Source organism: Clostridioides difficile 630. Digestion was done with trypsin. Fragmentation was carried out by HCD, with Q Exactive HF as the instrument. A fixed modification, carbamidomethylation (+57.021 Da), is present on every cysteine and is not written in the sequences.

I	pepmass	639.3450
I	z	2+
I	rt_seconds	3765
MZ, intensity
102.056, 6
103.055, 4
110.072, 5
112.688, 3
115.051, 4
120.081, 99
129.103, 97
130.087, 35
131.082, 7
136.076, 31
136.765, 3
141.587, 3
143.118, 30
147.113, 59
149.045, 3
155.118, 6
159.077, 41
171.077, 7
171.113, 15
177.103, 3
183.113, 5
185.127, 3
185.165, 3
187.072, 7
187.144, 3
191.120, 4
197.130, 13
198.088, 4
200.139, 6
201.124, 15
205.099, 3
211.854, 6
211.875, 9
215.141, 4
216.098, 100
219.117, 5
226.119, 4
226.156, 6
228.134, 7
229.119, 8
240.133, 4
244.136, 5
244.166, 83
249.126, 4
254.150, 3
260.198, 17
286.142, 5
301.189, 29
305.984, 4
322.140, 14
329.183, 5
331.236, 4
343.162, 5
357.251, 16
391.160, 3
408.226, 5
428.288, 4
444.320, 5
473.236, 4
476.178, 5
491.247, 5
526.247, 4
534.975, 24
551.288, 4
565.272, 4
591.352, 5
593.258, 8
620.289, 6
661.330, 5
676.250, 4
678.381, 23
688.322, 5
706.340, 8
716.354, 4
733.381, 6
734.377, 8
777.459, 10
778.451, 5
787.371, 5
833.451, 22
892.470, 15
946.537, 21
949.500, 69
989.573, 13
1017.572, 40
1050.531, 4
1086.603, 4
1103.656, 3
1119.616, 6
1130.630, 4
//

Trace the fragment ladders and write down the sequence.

For the precursor at m/z 639.3450 in charge state 2+, the neutral mass is 1276.675 Da.

y ladder (C-terminus first), start = water + proton (19.018):
y1 147.113: +128.095 = K
y2 244.166: +97.053 = P
y3 357.251: +113.085 = L/I
y4 428.288: +71.037 = A
y5 591.352: +163.064 = Y
y6 678.381: +87.029 = S
y7 777.459: +99.078 = V
y9 949.500: +172.041 = a mass that would fit D + G
y11 1119.616: +170.116 = a mass that would fit A + V, or G + L/I
From the end of the y ladder to the whole peptide (MH+): 158.07 = a mass that would fit A + S, or G + T

b ladder from the N-terminus, baseline proton = 1.007:
b2 159.077: +158.070 = a mass that would fit A + S, or G + T
b3 216.098: +57.021 = G
b4 329.183: +113.085 = L/I

Combined: (158.070 Da)GL(172.041 Da)VSYALPK. These steps give only the mass of each gap. Mass does not tell L from I, so L stands for either.

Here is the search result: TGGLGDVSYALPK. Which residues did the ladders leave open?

Gap 158.070 -> TG (158.069)
Gap 172.041 -> GD (172.048)
Peptide mass: 1276.666 Da (calculated).

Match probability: 90%
Peak labels: 115.051 int(GG) | 129.103 y1-H2O | 130.087 y1-NH3 | 131.082 a2 | 136.076 immonium Y | 143.118 int(GL-CO) | 147.113 y1 | 159.077 b2 | 171.113 int(GL) | 185.127 int(AL) | 198.088 b3-H2O | 216.098 b3 | 226.156 y2-H2O | 228.134 int(GGL) | 244.166 y2 | 286.142 int(LGD) | 301.189 a4 | 322.140 int(SYA) | 329.183 b4 | 343.162 int(GLGD) | 357.251 y3 | 428.288 y4 | 591.352 y5 | 678.381 y6 | 777.459 y7 | 949.500 y9 | 1119.616 y11